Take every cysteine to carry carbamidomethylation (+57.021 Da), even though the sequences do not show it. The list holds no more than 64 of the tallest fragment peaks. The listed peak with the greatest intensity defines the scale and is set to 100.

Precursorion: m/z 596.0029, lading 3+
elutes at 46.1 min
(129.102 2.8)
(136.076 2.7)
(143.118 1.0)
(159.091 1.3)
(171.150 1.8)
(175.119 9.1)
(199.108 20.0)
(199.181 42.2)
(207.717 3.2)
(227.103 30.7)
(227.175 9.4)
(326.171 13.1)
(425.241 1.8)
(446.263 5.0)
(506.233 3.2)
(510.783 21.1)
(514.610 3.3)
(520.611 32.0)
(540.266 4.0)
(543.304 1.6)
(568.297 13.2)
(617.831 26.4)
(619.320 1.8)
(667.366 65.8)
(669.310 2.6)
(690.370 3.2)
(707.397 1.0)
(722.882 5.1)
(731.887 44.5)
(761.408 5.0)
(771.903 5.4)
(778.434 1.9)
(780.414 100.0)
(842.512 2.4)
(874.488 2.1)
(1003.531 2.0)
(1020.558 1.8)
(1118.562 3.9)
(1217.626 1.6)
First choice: LIPEVVDEIAFQTRR (near certain)
Modified residues: none | Formula: C80H132N22O24 | Precursor error: +4.7 ppm | Intensity explained: 95% | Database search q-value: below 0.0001
Explained peaks:
780.41 y13(2+)
667.37 y11(2+)
731.89 y12(2+)
199.18 a2
520.61 y13(3+)
227.10 int. PE
617.83 y10(2+)
510.78 y8(2+)
199.11 int. PE-28
568.30 y9(2+)
326.17 int. PEV
227.18 b2
175.12 y1
771.90 y13-17(2+)
722.88 y12-18(2+)
446.26 y7(2+)
761.41 y6-17
540.27 int. PEVVD
1118.56 y9-17
690.37 y5-17
669.31 int. PEVVDE
874.49 y7-17
1003.53 y8-17
778.43 y6
1020.56 y8
425.24 int. PEVV
1217.63 y10-17
543.30 y4-17
707.40 y5

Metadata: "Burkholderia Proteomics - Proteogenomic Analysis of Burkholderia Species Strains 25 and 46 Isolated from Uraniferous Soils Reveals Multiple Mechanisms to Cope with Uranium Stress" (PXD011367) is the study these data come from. Organism(s): Burkholderia sp. H5.7(2011). Proteins were cut into peptides with trypsin. Acquisition was done on Q Exactive.